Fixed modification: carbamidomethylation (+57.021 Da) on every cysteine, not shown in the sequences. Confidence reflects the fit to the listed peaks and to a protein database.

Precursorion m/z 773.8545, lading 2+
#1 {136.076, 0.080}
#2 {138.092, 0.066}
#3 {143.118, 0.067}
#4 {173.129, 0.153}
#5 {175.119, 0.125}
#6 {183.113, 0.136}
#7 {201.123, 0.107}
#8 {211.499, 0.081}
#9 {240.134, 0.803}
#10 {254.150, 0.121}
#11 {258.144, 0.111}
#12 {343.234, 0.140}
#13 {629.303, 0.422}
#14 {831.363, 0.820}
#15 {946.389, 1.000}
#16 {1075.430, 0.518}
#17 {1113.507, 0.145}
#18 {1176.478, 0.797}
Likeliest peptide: VTGLTEN(deam)SDYQYR
Probability correct: 99%
PTMs: deamidation on N7 | Molecular formula: C66H99N17O26 | Theoretical neutral mass: 1545.6947 Da | Precursor mass error: -0.2 ppm | Backbone bonds with an ion: 8 of 12 | Protein's organism: Mus musculus
Matched peaks: y1+ (175.119) | y4+ (629.303) | y6+ (831.363) | y7+ (946.389) | y8+ (1075.430) | y9+ (1176.478) | b2+ (201.123) | b3+ (258.144) | b2-H2O+ (183.113) | b3-H2O+ (240.134) | a2+ (173.129) | Y immonium (136.076)

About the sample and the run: The biological source of the sample is Mus musculus. Digestion protease: trypsin. Mass spectrometer used: Q Exactive.